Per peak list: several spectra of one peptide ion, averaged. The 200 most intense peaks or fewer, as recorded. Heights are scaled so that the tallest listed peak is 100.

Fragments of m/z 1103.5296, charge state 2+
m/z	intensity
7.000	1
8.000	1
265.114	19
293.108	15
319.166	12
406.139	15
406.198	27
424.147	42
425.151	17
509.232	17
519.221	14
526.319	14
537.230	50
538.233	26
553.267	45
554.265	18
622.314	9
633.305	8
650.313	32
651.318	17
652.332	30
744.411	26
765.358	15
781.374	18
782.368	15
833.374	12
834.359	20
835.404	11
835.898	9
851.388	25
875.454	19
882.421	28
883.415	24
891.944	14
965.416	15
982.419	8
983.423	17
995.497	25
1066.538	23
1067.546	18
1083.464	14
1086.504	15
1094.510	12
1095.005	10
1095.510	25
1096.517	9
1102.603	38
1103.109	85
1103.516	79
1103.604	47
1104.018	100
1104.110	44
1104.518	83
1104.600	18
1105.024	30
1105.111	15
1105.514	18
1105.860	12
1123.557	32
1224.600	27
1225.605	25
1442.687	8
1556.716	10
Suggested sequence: EYMIINSMTGALTEVFSSGR - 99%
Mods: none | Calculated monoisotopic mass: 2205.0446 Da | Explained intensity: 73%
Ion assignments: 265.114 a2+; 293.108 b2+; 319.166 y3+; 406.139 b3-H2O+; 406.198 y4+; 424.147 b3+; 425.151 b3+ isotope; 509.232 a4+; 519.221 b4-H2O+; 537.230 b4+; 538.233 b4+ isotope; 553.267 y5+; 554.265 y5+ isotope; 622.314 a5+; 650.313 b5+; 651.318 b5+ isotope; 652.332 y6+; 781.374 y7+; 782.368 y7+ isotope; 833.374 b7-H2O+; 834.359 b7-NH3+; 835.404 y16++; 835.898 y16++ isotope; 851.388 b7+; 882.421 y8+; 883.415 y8+ isotope; 891.944 y17++; 982.419 b8+; 995.497 y9+; 1066.538 y10+; 1067.546 y10+ isotope; 1083.464 b9+; 1094.510 precursor-H2O++; 1095.005 precursor-H2O++ isotope; 1095.510 precursor-H2O++ 2nd isotope; 1103.516 precursor++; 1104.018 precursor++ isotope; 1104.518 precursor++ 2nd isotope; 1105.024 precursor++ 3rd isotope; 1123.557 y11+; 1224.600 y12+; 1225.605 y12+ isotope; 1442.687 y14+; 1556.716 y15+

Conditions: The sample under study is from Zea mays. Fragmented using CID.